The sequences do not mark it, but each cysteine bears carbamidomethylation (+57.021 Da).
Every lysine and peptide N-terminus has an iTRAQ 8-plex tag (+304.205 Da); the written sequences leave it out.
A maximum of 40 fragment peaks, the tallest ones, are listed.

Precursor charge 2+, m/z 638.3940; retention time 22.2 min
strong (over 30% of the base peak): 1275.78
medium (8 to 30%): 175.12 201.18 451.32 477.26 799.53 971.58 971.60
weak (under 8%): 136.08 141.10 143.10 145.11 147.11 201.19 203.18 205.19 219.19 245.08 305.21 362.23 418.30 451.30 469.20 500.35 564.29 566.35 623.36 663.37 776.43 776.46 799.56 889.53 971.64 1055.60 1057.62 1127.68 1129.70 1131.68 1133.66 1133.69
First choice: GDSVIIVLR
Probability correct: 99%
Chemical formula: C50[13C]7H102N15[15N]O16
Bond coverage: 7 of 8
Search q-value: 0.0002
Neutral mass: 1274.773 Da
Order not fixed by the main ion series: V7-L8
Peaks accounted for: 175.12 y_1; 305.21 tag ion; 362.23 b_1; 477.26 b_2; 500.35 y_4; 564.29 b_3; 663.37 b_4; 776.46 b_5; 799.53 y_7; 889.53 b_6; 1275.78 p

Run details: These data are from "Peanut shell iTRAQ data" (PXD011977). The sample was obtained from Arachis hypogaea. The sample: run type: fraction series; material: shell; extract: high-pH reversed-phase peptide fraction; itraq channels: mixed treatment conditions. The protein sample was treated with trypsin for digestion. Instrument for these spectra: TripleTOF 5600.